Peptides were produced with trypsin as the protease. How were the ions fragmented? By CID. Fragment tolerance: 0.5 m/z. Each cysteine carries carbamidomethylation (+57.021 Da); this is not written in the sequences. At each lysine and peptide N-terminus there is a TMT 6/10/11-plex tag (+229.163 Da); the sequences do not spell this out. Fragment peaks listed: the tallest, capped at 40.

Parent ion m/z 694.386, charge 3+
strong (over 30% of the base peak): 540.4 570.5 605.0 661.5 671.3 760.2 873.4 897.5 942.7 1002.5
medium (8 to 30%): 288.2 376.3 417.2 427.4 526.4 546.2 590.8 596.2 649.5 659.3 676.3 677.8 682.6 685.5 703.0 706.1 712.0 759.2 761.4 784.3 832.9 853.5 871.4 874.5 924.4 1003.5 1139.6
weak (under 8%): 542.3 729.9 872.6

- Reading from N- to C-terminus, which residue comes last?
  Arginine, i.e. R.

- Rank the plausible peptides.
  IQAEISAHELTLEELR
Certainty: high, 99%

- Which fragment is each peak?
  288.2: y2; 417.2: y3; 546.2: y4; 659.3: y5; 760.2: y6; 873.4: y7; 1002.5: y8; 1139.6: y9; 570.5: y9 2+; 649.5: y11 2+; 706.1: y12 2+; 542.3: b3; 671.3: b4; 784.3: b5; 871.4: b6; 540.4: b8 2+; 605.0: b9 2+; 661.5: b10 2+; 712.0: b11 2+; 832.9: b13 2+; 897.5: b14 2+; 924.4: b7-H2O; 703.0: b11-H2O 2+; 761.4: y6 isotope; 874.5: y7 isotope; 1003.5: y8 isotope

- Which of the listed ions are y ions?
  y2, y3, y4, y5, y6, y7, y8, y9, y11 and y12.

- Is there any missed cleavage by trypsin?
  Zero missed sites.

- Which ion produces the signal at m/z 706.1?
  The peak at m/z 706.1 is assigned to y12 2+, which represents the last 12 residues (ISAHELTLEELR), charge 2+.

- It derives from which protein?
  Utrophin (UTRN, P46939), residues 1380 to 1395.